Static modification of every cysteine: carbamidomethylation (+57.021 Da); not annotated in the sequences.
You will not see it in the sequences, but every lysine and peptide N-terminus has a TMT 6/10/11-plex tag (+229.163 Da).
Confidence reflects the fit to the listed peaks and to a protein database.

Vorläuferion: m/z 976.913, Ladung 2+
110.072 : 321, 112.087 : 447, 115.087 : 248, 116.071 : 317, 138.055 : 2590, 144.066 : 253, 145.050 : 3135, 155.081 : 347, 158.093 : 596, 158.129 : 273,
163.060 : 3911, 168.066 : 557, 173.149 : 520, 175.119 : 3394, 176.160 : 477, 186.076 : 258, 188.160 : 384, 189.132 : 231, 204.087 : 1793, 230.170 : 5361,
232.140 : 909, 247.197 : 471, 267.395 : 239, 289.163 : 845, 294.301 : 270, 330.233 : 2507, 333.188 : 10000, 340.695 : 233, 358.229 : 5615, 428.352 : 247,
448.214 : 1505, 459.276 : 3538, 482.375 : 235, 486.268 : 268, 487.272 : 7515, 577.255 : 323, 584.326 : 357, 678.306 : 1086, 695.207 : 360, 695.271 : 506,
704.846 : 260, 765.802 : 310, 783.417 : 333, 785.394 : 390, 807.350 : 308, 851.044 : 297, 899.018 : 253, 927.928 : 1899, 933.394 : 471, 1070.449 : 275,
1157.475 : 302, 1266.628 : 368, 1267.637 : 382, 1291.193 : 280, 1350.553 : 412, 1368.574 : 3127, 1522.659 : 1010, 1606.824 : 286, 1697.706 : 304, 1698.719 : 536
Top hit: QEPGGSHGS(+79.97)ETEDTGR, firm
Mods: phosphorylation on S9; Elemental formula: C71[13C]4H119N23[15N]O35P; Theoretical neutral mass: 1951.8112 Da; Intensity explained: 70%; Bonds covered: 11 of 15; Organism: Homo sapiens
Fragment assignments: H immonium at 110.072, R-NH3 immonium at 112.087, internal PG at 155.081, y1-NH3 at 158.093, y1 at 175.119, intact tag at 230.170, y2 at 232.140, a1 at 330.233, y3 at 333.188, b1 at 358.229, y4 at 448.214, a2 at 459.276, b2 at 487.272, y5 at 577.255, b3 at 584.326, y6 at 678.306, b6 at 785.394, y7 at 807.350, prec-H3PO4²⁺ at 927.928, y9-H3PO4 at 933.394, y10-H3PO4 at 1070.449, y11-H3PO4 at 1157.475, y14-H3PO4 at 1368.574, b13-H3PO4 at 1522.659

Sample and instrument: This sample is of Homo sapiens origin. Sample details: strain: MCF-7; material: cells; mixed conditions: estrogen; estrogen plus rapamycin. MS used: Q Exactive.